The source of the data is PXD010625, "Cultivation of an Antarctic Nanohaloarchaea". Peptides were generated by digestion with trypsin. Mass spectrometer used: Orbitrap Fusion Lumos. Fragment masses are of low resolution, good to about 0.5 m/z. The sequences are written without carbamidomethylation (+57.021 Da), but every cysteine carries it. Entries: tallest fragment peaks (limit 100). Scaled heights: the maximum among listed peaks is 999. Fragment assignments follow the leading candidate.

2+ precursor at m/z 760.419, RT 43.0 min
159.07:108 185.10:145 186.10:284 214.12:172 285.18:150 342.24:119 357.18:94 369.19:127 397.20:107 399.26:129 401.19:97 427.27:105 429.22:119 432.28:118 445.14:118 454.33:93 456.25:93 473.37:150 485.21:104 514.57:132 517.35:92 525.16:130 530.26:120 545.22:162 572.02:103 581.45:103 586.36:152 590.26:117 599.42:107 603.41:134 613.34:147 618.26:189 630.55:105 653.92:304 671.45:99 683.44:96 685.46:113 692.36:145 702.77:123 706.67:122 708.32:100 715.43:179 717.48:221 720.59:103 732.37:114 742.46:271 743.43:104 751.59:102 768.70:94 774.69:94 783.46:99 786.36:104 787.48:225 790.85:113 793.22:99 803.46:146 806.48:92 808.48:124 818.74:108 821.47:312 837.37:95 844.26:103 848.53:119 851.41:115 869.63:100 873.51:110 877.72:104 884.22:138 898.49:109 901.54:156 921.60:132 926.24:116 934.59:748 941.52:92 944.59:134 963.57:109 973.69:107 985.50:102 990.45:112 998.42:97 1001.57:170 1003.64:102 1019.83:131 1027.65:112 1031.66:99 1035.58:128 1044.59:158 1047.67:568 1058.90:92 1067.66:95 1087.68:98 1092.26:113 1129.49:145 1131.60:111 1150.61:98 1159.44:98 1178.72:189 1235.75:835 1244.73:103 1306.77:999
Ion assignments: y3 (432.28) | y5 (692.36) | y6 (821.47) | y7 (934.59) | y8 (1047.67) | y9 (1178.72) | y10 (1235.75) | y11 (1306.77) | y11^2 (653.92) | b2 (214.12) | b3 (285.18) | b4 (342.24) | b5 (473.37) | b6 (586.36) | y6-H2O (803.46) | b5-NH3 (456.25) | a2 (186.10) | precursor-H2O^2 (751.59)
Assignment: NVAGMIIEFIEKR (very strong, 99%)
Molecular formula: C68H114N18O19S | Monoisotopic mass: 1518.8228 Da | Share of listed intensity explained: 36% | Bonds covered: 8 of 12 | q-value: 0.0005